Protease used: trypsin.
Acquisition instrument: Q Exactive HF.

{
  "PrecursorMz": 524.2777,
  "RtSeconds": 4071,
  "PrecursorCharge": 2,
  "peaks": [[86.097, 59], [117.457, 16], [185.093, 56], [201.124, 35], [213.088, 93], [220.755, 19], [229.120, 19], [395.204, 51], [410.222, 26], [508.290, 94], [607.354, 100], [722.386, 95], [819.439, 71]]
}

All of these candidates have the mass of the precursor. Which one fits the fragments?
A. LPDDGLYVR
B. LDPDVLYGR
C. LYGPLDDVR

B; LDPDVLYGR.

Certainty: secure
Assignments: 395.204 y3; 508.290 y4; 607.354 y5; 722.386 y6; 819.439 y7; 410.222 y7++; 229.120 b2; 201.124 a2; 185.093 DP-CO internal; 213.088 DP internal; 86.097 imm L/I